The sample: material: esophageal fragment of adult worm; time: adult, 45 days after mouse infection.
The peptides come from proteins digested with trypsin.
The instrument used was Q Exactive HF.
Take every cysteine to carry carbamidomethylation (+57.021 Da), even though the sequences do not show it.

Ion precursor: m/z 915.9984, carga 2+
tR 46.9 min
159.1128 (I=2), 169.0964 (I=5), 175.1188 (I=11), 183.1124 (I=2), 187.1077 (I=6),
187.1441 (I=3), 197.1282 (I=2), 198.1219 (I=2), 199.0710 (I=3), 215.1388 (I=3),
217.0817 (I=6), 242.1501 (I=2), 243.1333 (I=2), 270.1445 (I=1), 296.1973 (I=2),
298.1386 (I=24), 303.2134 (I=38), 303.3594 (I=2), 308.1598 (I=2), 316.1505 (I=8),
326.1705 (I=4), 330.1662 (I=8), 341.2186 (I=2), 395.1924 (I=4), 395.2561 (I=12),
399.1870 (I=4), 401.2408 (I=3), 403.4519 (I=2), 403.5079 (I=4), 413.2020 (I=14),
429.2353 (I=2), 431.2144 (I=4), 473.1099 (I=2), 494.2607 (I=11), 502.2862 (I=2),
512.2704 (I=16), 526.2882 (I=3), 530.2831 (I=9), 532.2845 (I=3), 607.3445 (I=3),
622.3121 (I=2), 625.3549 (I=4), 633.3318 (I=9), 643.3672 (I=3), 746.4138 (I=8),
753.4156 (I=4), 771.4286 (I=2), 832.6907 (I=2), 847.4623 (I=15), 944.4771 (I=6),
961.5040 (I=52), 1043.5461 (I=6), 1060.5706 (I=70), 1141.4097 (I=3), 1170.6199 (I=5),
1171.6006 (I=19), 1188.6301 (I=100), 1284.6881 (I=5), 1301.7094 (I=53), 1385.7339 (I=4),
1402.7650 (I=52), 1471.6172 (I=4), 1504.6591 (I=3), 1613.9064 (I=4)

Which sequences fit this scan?
1) VSELTIQVNTLTNDKR | 99%

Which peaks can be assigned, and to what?
a2 159.11
b2-H2O 169.10
y1 175.12
b2 187.11
internal LT-CO 187.14
internal LT-H2O 197.13
internal SE-H2O 199.07
internal LT 215.14
internal SE 217.08
internal IQ 242.15
internal EL 243.13
b3-H2O 298.14
y2 303.21
b3 316.15
internal SEL 330.17
internal IQV 341.22
a4 401.24
b4 429.24
internal SELT 431.21
a5 502.29
b5-H2O 512.27
b5 530.28
y4 532.28
b6-H2O 625.35
y5 633.33
b6 643.37
y6 746.41
b7-H2O 753.42
b7 771.43
y7 847.46
y8-NH3 944.48
y8 961.50
y9-NH3 1043.55
y9 1060.57
y10-H2O 1170.62
y10-NH3 1171.60
y10 1188.63
y11-NH3 1284.69
y11 1301.71
y12-NH3 1385.73
y12 1402.77

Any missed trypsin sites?
No cut occurred after K15, so the count is 1.

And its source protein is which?
Paramyosin (P06198), residues 630 to 645; the same sequence is also encoded elsewhere (other genes: 1).